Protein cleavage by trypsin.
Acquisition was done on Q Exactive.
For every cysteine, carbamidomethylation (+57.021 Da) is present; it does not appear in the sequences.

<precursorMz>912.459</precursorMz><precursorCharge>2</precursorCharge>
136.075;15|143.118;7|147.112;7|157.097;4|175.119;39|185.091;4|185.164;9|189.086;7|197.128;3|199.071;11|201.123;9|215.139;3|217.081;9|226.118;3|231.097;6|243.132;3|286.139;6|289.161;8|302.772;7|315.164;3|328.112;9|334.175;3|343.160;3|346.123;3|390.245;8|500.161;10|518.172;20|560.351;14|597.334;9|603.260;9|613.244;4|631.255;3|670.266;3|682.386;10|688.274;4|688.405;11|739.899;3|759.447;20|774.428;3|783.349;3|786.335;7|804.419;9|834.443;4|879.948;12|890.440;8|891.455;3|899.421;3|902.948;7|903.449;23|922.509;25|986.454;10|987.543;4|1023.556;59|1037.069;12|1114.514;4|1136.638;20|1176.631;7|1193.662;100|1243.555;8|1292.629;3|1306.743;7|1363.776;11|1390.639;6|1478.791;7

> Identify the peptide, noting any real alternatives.
N[Deamidated]TEDGIGLTYAQGLSKR, probability 0.99

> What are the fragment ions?
175.12 (y1+), 390.25 (y3+), 560.35 (y5+), 688.41 (y6+), 759.45 (y7+), 922.51 (y8+), 1023.56 (y9+), 1136.64 (y10+), 1193.66 (y11+), 597.33 (y11++), 1306.74 (y12+), 1363.78 (y13+), 682.39 (y13++), 1478.79 (y14+), 739.90 (y14++), 804.42 (y15++), 217.08 (b2+), 346.12 (b3+), 518.17 (b5+), 631.26 (b6+), 688.27 (b7+), 1176.63 (y11-NH3+), 199.07 (b2-H2O+), 328.11 (b3-H2O+), 500.16 (b5-H2O+), 613.24 (b6-H2O+), 670.27 (b7-H2O+), 783.35 (b8-H2O+), 189.09 (a2+), 603.26 (a6+), 903.45 (precursor-H2O++), 197.13 (int(LT-H2O)), 201.12 (int(LS)), 215.14 (int(LT)), 231.10 (int(TE)), 286.14 (int(DGI)), 343.16 (int(DGIG)), 136.08 (Imm-Y)

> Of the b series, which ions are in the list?
b2, b3, b5, b6 and b7.

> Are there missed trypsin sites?
Yes; the enzyme missed 1, after K16.